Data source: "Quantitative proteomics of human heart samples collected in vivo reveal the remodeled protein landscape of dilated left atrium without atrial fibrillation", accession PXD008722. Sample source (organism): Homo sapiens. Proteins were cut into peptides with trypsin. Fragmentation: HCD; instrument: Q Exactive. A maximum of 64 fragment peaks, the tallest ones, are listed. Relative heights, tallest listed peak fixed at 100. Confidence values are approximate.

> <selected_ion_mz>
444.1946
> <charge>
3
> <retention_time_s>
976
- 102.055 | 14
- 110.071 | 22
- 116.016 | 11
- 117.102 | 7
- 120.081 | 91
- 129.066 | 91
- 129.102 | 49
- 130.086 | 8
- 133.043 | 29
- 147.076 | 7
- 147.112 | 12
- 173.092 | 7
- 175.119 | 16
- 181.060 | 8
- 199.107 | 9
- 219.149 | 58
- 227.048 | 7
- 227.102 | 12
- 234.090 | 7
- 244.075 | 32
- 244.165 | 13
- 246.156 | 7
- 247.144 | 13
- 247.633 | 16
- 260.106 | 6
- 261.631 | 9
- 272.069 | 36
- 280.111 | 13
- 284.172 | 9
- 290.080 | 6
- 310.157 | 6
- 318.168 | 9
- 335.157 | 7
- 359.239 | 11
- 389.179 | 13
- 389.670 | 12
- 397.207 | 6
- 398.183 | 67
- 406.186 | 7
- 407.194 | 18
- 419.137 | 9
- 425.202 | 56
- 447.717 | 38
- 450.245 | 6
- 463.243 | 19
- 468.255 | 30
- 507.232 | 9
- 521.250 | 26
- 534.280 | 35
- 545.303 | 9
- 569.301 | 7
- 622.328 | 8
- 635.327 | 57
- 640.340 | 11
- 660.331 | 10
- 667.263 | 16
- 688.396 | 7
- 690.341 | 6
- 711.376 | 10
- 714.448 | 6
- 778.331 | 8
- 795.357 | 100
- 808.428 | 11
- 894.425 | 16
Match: EC(cam)FVC(cam)TAC(cam)RK 0.99
Modified residues: carbamidomethylation on C2, carbamidomethylation on C5 and carbamidomethylation on C8 | Explained intensity: 57% | Bond coverage: 7 of 9 | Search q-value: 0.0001 | Taxon: Homo sapiens | Observed mass: 1329.562 Da | Residues the ladder does not order: E1-C2, C8-R9
Peak annotations: y1 at 147.11, y3 at 463.24, y4 at 534.28, y5 at 635.33, y5++ at 318.17, y6 at 795.36, y6++ at 398.18, y7 at 894.43, y7++ at 447.72, y8++ at 521.25, b2 at 290.08, y1-H2O at 129.10, y1-NH3 at 130.09, y6-NH3 at 778.33, y6-H2O++ at 389.18, y6-NH3++ at 389.67, b2-H2O at 272.07, b3-H2O at 419.14, a1 at 102.06, int(TA) at 173.09, int(FV-CO) at 219.15, int(FV) at 247.14, int(VC(cam)) at 260.11, imm(F) at 120.08, imm(C(cam)) at 133.04